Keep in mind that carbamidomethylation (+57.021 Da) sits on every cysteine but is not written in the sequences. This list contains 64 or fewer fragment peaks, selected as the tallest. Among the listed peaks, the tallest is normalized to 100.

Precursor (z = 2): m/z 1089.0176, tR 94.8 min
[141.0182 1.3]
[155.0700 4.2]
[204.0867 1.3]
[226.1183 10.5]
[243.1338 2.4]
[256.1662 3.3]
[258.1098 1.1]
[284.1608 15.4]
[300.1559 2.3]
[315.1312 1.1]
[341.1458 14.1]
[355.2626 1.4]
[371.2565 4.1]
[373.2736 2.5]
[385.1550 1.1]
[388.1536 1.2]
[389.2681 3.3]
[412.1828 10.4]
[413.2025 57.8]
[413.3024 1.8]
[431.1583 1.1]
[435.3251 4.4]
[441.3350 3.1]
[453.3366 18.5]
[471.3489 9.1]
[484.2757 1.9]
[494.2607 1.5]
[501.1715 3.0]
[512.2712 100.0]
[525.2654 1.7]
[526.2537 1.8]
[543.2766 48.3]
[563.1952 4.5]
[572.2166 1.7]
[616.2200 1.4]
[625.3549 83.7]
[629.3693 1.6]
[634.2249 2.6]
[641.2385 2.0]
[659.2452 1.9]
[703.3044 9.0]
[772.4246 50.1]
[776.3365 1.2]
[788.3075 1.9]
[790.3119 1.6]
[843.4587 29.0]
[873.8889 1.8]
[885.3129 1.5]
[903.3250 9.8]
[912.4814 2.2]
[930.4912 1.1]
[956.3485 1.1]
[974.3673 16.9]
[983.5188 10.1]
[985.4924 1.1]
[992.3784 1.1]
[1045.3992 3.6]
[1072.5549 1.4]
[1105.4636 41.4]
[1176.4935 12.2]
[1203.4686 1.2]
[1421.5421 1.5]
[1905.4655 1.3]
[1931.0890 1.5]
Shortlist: {"(+42.01)-AGLEVLFASAAPSMSCPQDAL": "99%"}
Modifications: acetylation on the N-terminus | Precursor mass error: +1.2 ppm | Cleavages seen: 11 of 20 | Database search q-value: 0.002 | Taxon: Mus musculus | Measured neutral mass: 2176.021 Da | Residues whose order the peaks leave open: A1-L3, P12-S15, P17-L21
Peak labels:
m/z 226.1183: int(PQ)
m/z 243.1338: int(LE)
m/z 256.1662: a3
m/z 284.1608: b3
m/z 300.1559: y3-H2O
m/z 315.1312: int(QDA)
m/z 341.1458: int(PQD)
m/z 412.1828: int(PQDA)
m/z 413.2025: b4
m/z 484.2757: a5
m/z 494.2607: b5-H2O
m/z 501.1715: int(CPQD)
m/z 512.2712: b5
m/z 525.2654: y5-H2O
m/z 526.2537: y5-NH3
m/z 543.2766: y5
m/z 563.1952: int(PSMSC)
m/z 625.3549: b6
m/z 703.3044: y6
m/z 772.4246: b7
m/z 843.4587: b8
m/z 912.4814: b9-H2O
m/z 930.4912: b9
m/z 983.5188: b10-H2O
m/z 1105.4636: y10
m/z 1176.4935: y11

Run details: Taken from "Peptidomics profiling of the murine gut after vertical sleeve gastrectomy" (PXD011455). Taxonomy: Mus musculus. Experimental condition: extract: 80% acetonitrile supernatant, HLB solid phase extraction, reduced and alkylated peptides. These peptides were analyzed without prior protease digestion. Data acquired on Q Exactive.